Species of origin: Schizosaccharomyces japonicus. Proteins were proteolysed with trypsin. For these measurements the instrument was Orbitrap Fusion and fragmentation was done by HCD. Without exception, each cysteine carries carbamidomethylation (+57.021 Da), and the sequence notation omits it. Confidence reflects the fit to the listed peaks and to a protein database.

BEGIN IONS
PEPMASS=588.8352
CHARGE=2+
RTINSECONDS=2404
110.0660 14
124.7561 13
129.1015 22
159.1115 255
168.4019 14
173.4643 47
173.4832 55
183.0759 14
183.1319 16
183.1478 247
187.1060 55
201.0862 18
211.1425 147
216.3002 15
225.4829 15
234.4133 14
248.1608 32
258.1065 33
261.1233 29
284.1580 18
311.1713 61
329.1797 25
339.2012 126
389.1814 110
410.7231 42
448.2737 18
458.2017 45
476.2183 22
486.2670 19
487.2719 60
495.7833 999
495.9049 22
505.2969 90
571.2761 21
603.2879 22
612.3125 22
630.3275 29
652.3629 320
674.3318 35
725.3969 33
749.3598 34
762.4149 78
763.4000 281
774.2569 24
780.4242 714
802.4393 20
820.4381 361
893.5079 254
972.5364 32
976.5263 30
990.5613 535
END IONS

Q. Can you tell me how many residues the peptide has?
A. Residues: 11.

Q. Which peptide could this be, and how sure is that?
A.
- SVPIQFGSITK (prob. 0.99)

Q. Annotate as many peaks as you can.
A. 129.1015 = y1-H2O | 159.1115 = a2 | 183.1478 = int. PI-CO | 187.1060 = b2 | 211.1425 = int. PI | 248.1608 = y2 | 284.1580 = b3 | 339.2012 = int. PIQ | 448.2737 = y4 | 486.2670 = int. PIQF | 487.2719 = y9-NH3^2 | 495.7833 = y9^2 | 505.2969 = y5 | 630.3275 = int. PIQFGS | 652.3629 = y6 | 762.4149 = y7-H2O | 763.4000 = y7-NH3 | 780.4242 = y7 | 893.5079 = y8 | 972.5364 = y9-H2O | 990.5613 = y9

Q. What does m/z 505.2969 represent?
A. m/z 505.2969: y5, the last 5 residues (GSITK), charge 1+.